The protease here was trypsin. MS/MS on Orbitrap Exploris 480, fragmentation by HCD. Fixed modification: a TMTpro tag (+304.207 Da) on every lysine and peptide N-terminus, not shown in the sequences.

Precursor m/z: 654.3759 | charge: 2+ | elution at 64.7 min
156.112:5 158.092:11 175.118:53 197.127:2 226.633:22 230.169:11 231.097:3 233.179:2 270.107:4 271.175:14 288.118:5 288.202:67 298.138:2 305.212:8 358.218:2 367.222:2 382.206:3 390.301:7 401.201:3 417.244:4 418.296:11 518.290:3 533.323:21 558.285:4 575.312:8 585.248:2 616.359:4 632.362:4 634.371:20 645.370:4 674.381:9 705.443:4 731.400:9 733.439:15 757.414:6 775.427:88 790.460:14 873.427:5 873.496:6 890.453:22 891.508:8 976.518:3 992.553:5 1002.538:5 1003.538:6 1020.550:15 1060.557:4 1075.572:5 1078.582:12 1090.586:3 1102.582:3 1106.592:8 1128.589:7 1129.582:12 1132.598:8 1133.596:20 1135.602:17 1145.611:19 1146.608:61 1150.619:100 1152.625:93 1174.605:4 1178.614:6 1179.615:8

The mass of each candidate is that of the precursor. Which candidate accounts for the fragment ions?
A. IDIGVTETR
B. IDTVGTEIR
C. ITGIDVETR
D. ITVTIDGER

Choice B, IDTVGTEIR. Matched b and y ion counts: 5 for A, 15 for B, 3 for C and 3 for D.

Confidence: secure, 99%
Interpreted peaks:
175.12: y1 +R
288.20: y2 +I
417.24: y3 +E
518.29: y4 +T
575.31: y5 +G
674.38: y6 +V
775.43: y7 +T
890.45: y8 +D
418.30: b1 +I
533.32: b2 +D
634.37: b3 +T
733.44: b4 +V
790.46: b5 +G
891.51: b6 +T
1020.55: b7 +E
158.09: y1-NH3
271.18: y2-NH3
558.29: y5-NH3
757.41: y7-H2O
873.43: y8-NH3
616.36: b3-H2O
873.50: b6-H2O
1002.54: b7-H2O
390.30: a1
705.44: a4
992.55: a7
645.37: prec-H2O^2+
231.10: internal TE
270.11: internal GTE-H2O
288.12: internal GTE
401.20: internal GTEI
305.21: tag ion